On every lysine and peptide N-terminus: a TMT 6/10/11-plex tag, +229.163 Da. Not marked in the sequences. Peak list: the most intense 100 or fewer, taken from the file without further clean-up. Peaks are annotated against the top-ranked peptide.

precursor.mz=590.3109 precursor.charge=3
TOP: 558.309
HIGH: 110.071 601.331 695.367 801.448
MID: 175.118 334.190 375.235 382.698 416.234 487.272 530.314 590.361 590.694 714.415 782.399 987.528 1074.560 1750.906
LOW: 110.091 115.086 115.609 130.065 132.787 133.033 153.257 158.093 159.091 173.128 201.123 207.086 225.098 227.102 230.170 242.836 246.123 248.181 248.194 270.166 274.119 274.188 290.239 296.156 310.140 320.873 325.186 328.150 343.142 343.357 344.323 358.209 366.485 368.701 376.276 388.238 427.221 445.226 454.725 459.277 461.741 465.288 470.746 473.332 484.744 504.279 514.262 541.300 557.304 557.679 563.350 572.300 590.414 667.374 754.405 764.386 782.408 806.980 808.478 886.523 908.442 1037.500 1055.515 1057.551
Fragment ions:
175.12 y1+
274.19 y2+
375.24 y3+
504.28 y4+
601.33 y5+
714.42 y6+
801.45 y7+
987.53 y8+
1074.56 y9+
416.23 b2+
487.27 b3+
558.31 b4+
695.37 b5+
782.40 b6+
484.74 b7++
1055.52 b8+
158.09 y1-NH3+
358.21 y3-NH3+
764.39 b6-H2O+
382.70 b6-H2O++
1037.50 b8-H2O+
388.24 a2+
459.28 a3+
530.31 a4+
667.37 a5+
754.41 a6+
173.13 SL-CO internal
201.12 SL internal
207.09 HS-H2O internal
225.10 HS internal
227.10 PE internal
246.12 SW-CO internal
274.12 SW internal
310.14 PET-H2O internal
328.15 PET internal
427.22 SLPE internal
110.07 H immonium
159.09 W immonium
230.17 tag ion
Ranked matches:
  GEAAHSWSLPETVR, high
Mods: only the fixed ones
Molecular formula: C75[13C]4H122N21[15N]O24
Monoisotopic mass: 1767.9107 Da
Matched intensity: 75%
Cleavages seen: 12 of 13
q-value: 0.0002
Observed mass: 1767.911 Da

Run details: Sample origin: Canis lupus familiaris. Sample conditions: strain: MDCK-II. For digestion, trypsin was used. Which instrument? Orbitrap Fusion Lumos.